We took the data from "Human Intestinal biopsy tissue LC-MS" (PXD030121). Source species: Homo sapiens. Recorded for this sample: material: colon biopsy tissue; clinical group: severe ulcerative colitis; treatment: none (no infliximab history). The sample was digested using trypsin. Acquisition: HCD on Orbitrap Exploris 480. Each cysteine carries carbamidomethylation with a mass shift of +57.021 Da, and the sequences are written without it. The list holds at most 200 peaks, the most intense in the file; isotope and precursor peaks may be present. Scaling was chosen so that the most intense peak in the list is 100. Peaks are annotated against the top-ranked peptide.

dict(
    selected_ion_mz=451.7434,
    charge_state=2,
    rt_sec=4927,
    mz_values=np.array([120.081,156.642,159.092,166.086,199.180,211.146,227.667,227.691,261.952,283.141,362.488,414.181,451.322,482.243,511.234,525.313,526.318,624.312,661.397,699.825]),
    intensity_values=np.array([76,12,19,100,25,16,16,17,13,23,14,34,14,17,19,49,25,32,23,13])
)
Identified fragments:
166.086 y1 +F
283.141 b3 +GPQ
414.181 b4 +M
511.234 b5 +P
624.312 b6 +L
211.146 int(PL)
120.081 immonium F
Top candidate: GPQMPLIF (high)
PTMs: none | Elemental formula: C43H67N9O10S | Calculated mass: 901.4732 Da | Precursor mass error: -1.0 ppm | Explained intensity: 54% | Backbone bonds with an ion: 5 of 7 | Source protein: Protein transport protein Sec23A (SEC23A, Q15436) | Location: 124-131 | Observed mass: 901.472 Da | Specificity: one end was not made by the enzyme | Order taken from the database: G1-Q3